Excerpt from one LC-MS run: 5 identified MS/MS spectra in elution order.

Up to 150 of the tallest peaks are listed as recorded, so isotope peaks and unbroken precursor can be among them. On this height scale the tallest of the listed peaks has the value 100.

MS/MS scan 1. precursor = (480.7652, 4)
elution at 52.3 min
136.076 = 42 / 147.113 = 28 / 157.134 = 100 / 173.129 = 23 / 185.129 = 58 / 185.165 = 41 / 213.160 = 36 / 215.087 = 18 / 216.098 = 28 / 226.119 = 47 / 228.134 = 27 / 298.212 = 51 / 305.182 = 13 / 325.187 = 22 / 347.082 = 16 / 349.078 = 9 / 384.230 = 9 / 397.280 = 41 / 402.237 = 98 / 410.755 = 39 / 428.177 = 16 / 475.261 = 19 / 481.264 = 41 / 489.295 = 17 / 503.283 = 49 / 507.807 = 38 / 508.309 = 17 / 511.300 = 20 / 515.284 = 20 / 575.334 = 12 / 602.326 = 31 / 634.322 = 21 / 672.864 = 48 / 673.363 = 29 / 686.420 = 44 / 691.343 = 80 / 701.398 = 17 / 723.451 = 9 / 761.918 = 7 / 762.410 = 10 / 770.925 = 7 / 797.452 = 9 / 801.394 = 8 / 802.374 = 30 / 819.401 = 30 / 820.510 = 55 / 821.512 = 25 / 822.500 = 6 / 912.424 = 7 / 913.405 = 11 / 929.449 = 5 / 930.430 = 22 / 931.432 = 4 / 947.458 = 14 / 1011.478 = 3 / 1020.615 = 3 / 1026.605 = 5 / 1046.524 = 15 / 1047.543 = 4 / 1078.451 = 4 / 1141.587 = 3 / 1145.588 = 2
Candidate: SQPQVTQMTVPLVHQVK
ID confidence: high, 90%
Lower-ranked matches: -
Marked peaks: 147.113: y1, 511.300: y4, 723.451: y6, 820.510: y7, 410.755: y7++, 1020.615: y9, 216.098: b2, 402.237: y7-NH3++, 821.512: y7 13C
Apparently also in the isolation window: ALIVVQQGMTPSAK (3+, m/z 481.61): 185.129: b2, 298.212: b3, 305.182: y3, 397.280: b4, 503.283: y5, 634.322: y6, 691.343: y7, 819.401: y8, 947.458: y9, 1046.524: y10

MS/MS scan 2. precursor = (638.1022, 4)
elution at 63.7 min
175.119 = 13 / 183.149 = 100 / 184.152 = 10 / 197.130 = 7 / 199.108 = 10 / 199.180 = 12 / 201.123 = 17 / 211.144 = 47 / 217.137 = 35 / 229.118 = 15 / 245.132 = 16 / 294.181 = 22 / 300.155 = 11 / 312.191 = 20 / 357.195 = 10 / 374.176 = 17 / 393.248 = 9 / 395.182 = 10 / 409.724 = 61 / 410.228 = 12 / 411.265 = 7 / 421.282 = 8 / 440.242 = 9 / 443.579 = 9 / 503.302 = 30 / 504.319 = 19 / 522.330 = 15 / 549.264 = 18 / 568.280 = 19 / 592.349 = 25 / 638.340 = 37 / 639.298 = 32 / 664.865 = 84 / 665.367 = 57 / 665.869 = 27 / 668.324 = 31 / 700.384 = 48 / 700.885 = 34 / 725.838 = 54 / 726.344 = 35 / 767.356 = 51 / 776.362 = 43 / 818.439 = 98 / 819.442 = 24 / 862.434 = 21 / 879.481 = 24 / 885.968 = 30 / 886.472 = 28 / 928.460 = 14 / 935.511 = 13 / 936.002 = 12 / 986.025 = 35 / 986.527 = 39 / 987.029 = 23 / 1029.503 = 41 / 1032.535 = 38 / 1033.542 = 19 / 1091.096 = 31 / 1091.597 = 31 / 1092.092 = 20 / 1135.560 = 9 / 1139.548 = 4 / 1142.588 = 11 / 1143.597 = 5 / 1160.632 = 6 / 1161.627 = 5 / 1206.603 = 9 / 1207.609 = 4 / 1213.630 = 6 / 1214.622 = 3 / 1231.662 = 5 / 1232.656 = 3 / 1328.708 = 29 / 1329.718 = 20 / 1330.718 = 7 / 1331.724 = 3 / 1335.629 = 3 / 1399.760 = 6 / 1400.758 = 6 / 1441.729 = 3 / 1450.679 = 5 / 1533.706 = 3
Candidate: SAPLPLTVEELAPAKGITEEPMKK
ID confidence: high, 90%
Lower-ranked matches: -
Marked peaks: 503.302: y4, 862.434: y7, 1032.535: y9, 1160.632: y10, 1231.662: y11, 664.865: y12++, 443.579: y12+++, 1399.760: y13, 700.384: y13++, 885.968: y16++, 986.025: y18++, 1091.096: y20++, 294.181: int. PLT-H2O, 312.191: int. PLT, 357.195: int. PMK, 421.282: int. PLPL, 522.330: int. PLPLT, 665.367: y12++ 13C, 665.869: y12++ 13C2, 700.885: y13++ 13C, 886.472: y16++ 13C, 986.527: y18++ 13C, 987.029: y18++ 13C2, 1033.542: y9 13C, 1091.597: y20++ 13C, 1092.092: y20++ 13C2, 1161.627: y10 13C, 1232.656: y11 13C, 1400.758: y13 13C

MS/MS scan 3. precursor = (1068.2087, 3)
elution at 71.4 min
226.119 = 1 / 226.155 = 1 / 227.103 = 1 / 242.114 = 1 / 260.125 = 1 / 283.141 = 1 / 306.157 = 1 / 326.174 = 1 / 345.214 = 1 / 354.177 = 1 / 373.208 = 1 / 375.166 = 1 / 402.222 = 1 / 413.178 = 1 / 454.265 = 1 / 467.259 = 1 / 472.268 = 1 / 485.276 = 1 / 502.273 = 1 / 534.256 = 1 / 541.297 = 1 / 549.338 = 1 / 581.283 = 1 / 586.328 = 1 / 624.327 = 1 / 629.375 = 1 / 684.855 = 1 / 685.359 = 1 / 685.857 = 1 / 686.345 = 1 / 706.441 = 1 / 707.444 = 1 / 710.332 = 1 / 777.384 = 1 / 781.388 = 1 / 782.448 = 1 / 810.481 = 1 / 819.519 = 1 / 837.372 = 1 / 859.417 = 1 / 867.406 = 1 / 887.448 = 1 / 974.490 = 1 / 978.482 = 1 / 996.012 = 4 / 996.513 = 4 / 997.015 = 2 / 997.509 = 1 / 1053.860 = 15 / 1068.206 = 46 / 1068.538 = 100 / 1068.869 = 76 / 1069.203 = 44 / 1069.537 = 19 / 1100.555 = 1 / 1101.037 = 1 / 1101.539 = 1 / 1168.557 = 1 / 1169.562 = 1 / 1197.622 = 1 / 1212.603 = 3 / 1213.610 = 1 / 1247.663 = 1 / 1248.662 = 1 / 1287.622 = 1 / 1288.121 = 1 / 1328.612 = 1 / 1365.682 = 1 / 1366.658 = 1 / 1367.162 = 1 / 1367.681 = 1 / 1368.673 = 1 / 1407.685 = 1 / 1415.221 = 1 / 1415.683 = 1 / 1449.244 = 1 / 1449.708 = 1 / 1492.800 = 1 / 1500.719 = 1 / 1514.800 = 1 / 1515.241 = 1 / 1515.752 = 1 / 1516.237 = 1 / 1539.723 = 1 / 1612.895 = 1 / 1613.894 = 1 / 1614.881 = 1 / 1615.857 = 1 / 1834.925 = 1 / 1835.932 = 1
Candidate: TPLTNRVWEDRPSSAGSTPFPYNPLIMR
ID confidence: high, 90%
Lower-ranked matches: -
Marked peaks: 306.157: y2, 629.375: y5, 502.273: y8++, 1247.663: y10, 624.327: y10++, 1834.925: y17, 996.012: y18++, 782.448: b7, 1212.603: b10, 684.855: b11++, 978.482: b18++, 1100.555: b20++, 1287.622: b23++, 1449.244: b26++, 402.222: y3-NH3, 1068.206: prec+++, 375.166: int. PYN, 685.359: b11++ 13C, 685.857: b11++ 13C2, 996.513: y18++ 13C, 997.015: y18++ 13C2, 997.509: y18++ 13C3, 1068.538: prec+++ 13C, 1068.869: prec+++ 13C2, 1069.203: prec+++ 13C3, 1213.610: b10 13C, 1248.662: y10 13C, 1288.121: b23++ 13C, 1835.932: y17 13C
Apparently also in the isolation window: TTGIVM[Oxidation]DSGDGVTHTVPIYEGYALPHAILR (3+, m/z 1067.21): 260.125: b3, 373.208: b4, 706.441: y6, 819.519: y7, 1612.895: y14

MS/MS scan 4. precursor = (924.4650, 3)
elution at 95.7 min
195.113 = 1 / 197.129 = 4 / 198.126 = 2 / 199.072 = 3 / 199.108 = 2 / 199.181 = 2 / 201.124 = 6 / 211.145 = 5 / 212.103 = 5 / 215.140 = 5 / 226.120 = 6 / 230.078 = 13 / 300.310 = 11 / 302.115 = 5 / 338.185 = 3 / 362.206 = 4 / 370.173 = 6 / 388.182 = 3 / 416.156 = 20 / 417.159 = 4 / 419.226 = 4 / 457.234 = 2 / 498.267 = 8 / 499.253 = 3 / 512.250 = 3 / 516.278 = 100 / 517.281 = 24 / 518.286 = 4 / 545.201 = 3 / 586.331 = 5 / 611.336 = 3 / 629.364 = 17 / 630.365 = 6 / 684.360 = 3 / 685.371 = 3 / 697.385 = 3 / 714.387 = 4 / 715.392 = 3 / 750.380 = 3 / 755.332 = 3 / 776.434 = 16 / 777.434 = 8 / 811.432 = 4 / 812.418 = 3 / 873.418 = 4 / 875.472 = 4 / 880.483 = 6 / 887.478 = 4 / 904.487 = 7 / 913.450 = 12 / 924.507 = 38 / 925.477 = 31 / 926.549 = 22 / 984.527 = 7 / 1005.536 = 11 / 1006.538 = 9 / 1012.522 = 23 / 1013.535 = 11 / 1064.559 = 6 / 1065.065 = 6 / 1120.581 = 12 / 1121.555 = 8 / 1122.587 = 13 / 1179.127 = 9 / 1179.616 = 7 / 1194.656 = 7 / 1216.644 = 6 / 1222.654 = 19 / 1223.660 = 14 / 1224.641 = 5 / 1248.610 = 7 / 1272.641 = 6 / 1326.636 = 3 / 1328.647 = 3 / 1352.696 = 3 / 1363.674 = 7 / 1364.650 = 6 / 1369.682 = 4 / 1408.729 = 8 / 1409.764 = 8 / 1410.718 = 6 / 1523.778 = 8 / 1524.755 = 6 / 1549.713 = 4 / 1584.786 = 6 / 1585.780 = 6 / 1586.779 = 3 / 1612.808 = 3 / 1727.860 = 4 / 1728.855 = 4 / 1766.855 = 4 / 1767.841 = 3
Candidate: NDWLDLRVPIWDQDTQFLPGSQK
ID confidence: very high, 99%
Lower-ranked matches: -
Marked peaks: 362.206: y3, 419.226: y4, 516.278: y5, 629.364: y6, 776.434: y7, 904.487: y8, 1005.536: y9, 1120.581: y10, 1248.610: y11, 1363.674: y12, 1549.713: y13, 1064.559: y18++, 230.078: b2, 416.156: b3, 913.450: b7, 457.234: b7++, 1012.522: b8, 1222.654: b10, 1408.729: b11, 1523.778: b12, 1766.855: b14, 498.267: y5-H2O, 499.253: y5-NH3, 887.478: y8-NH3, 984.527: a8, 197.129: int. VP, 211.145: int. PI, 302.115: int. DW, 370.173: int. PGSQ, 512.250: int. PIWD, 545.201: int. WDQD, 755.332: int. PIWDQD, 417.159: b3 13C, 517.281: y5 13C, 518.286: y5 13C2, 630.365: y6 13C, 777.434: y7 13C, 1006.538: y9 13C, 1065.065: y18++ 13C, 1223.660: b10 13C

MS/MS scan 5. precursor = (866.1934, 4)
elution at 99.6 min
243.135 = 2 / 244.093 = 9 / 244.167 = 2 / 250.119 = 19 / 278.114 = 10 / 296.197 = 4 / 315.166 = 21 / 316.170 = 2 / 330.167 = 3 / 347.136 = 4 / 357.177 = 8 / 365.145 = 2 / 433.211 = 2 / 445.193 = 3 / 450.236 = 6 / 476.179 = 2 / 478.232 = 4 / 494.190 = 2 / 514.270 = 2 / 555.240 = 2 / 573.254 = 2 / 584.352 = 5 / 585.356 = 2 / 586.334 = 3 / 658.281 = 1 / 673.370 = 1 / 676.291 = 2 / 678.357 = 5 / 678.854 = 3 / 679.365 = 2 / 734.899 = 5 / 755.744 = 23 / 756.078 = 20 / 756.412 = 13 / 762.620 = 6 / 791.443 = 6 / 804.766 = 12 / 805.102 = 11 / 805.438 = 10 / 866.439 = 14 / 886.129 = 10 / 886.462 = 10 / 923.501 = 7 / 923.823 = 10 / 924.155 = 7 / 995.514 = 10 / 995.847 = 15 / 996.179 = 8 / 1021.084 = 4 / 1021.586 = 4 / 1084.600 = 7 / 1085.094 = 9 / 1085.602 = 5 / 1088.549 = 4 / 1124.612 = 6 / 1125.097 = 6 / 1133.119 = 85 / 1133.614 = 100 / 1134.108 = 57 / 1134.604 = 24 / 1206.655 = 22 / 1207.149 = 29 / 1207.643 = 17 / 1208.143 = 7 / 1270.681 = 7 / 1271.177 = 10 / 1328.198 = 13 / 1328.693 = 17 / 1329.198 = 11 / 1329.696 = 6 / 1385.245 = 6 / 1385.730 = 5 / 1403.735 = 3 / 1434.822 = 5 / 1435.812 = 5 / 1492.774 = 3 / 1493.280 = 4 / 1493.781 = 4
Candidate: SINYSELDQFPSELEKLISQIQPEVNRER
ID confidence: very high, 99%
Lower-ranked matches: -
Marked peaks: 673.370: y5, 450.236: y7++, 514.270: y8++, 678.357: y11++, 734.899: y12++, 791.443: y13++, 1084.600: y18++, 1133.119: y19++, 755.744: y19+++, 1206.655: y20++, 804.766: y20+++, 1270.681: y21++, 1328.198: y22++, 923.501: y23+++, 1492.774: y25++, 995.514: y25+++, 315.166: b3, 478.232: b4, 1124.612: y19-NH3++, 676.291: b6-H2O, 1088.549: b19-H2O++, 243.135: int. EL, 244.093: int. DQ, 250.119: int. NY-CO, 278.114: int. NY, 330.167: int. SEL, 347.136: int. NYS-H2O, 357.177: int. LDQ, 365.145: int. NYS, 445.193: int. SELD, 494.190: int. NYSE, 316.170: b3 13C, 678.854: y11++ 13C, 756.078: y19+++ 13C, 756.412: y19+++ 13C2, 805.102: y20+++ 13C, 805.438: y20+++ 13C2, 995.847: y25+++ 13C, 996.179: y25+++ 13C2, 1085.094: y18++ 13C, 1085.602: y18++ 13C2, 1133.614: y19++ 13C, 1134.108: y19++ 13C2, 1134.604: y19++ 13C3, 1207.149: y20++ 13C, 1207.643: y20++ 13C2, 1208.143: y20++ 13C3, 1271.177: y21++ 13C, 1328.693: y22++ 13C, 1329.198: y22++ 13C2, 1329.696: y22++ 13C3, 1493.280: y25++ 13C, 1493.781: y25++ 13C2

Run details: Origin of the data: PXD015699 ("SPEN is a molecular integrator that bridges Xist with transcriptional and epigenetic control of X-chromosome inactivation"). Sample source (organism): Mus musculus. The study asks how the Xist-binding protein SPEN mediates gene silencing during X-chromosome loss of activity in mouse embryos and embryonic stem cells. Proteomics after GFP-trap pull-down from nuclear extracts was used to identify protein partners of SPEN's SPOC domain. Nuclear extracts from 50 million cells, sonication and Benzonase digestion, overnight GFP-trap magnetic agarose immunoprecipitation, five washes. Sample conditions: material: nuclear extract; extract: GFP-trap immunoprecipitate. Protease for the digest: trypsin. MS instrument: Q Exactive HF-X | fragmentation: HCD.